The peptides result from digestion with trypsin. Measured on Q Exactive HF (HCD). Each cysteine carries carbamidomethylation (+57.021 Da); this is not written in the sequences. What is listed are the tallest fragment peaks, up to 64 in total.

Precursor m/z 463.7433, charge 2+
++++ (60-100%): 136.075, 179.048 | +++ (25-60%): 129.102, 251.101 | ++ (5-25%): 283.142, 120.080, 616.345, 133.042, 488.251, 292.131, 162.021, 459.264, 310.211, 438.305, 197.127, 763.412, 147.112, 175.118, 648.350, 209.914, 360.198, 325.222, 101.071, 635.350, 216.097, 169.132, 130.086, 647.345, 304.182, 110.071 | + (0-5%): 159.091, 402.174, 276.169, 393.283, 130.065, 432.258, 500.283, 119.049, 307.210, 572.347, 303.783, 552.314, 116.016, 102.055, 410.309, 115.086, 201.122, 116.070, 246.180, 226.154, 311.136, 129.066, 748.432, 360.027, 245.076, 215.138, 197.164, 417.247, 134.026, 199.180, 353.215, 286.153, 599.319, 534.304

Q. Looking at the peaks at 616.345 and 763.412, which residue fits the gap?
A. It works out to 147.067, which fits phenylalanine (F) (residue mass 147.068).

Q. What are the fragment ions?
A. 179.048 -> y(1), 292.131 -> y(2), 488.251 -> y(4), 616.345 -> y(5), 763.412 -> y(6), 311.136 -> b(2), 635.350 -> b(5), 748.432 -> b(6), 599.319 -> y(5)-NH3, 283.142 -> a(2), 169.132 -> internal-PV-CO, 197.127 -> internal-PV, 226.154 -> internal-KP, 276.169 -> internal-FK, 310.211 -> internal-PVL, 325.222 -> internal-KPV, 438.305 -> internal-KPVL, 120.080 -> immonium F, 133.042 -> immonium C(cam), 136.075 -> immonium Y

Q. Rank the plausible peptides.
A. YFKPVLC
ID confidence: high
Other possibilities: none found

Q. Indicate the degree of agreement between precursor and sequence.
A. From the calculated m/z, 463.7439, an error of -1.2 ppm follows.